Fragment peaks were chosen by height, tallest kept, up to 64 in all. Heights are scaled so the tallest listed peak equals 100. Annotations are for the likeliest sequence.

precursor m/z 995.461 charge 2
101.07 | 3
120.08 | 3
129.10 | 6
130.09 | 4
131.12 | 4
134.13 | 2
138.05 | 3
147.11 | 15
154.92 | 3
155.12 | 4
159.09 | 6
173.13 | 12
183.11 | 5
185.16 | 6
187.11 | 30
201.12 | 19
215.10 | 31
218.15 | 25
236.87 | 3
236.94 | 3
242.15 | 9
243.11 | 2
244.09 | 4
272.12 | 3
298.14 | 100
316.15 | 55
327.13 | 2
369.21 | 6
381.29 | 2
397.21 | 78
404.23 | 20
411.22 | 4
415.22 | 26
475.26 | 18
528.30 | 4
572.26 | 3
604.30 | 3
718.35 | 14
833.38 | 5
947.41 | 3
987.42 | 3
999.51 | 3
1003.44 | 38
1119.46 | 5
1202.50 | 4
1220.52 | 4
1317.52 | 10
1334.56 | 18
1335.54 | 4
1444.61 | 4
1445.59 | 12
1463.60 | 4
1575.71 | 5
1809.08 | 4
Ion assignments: 101.07 imm Q, 129.10 y1-H2O, 130.09 y1-NH3, 147.11 y1, 159.09 imm W, 187.11 a2, 201.12 y2-NH3, 215.10 b2, 218.15 y2, 242.15 internal-LQ, 243.11 internal-QN, 244.09 internal-NE, 298.14 b3-H2O, 316.15 b3, 397.21 b4-H2O, 404.23 y3, 415.22 b4, 475.26 y4, 528.30 b5, 604.30 y5, 718.35 y6, 833.38 y7, 947.41 y8, 987.42 y9-NH3, 1119.46 y10, 1202.50 y11-H2O, 1220.52 y11, 1317.52 y12-NH3, 1334.56 y12, 1444.61 y13-H2O, 1445.59 y13-NH3, 1575.71 y14
Call: DVTVLQNTDGNN[Deamidated]NEAWAK 95%
Mods: deamidation on N12 | Formula: C83H128N24O33 | Monoisotopic mass: 1988.9076 Da | Cleavages seen: 15 of 17 | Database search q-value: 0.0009 | Protein: Lactotransferrin (LTF, P02788) | Species: Homo sapiens

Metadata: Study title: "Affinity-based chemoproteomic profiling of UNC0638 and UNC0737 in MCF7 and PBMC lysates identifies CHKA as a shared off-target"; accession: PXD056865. Species of origin: Homo sapiens. Conditions of this sample: strain: peripheral blood mononuclear cells; material: whole cell lysate; extract: affinity pull-down on immobilised UNC0965 (biotinylated UNC0638). Enzyme: trypsin. The instrument used was Q Exactive. Charge deconvolution was applied to those fragments whose charge was readable.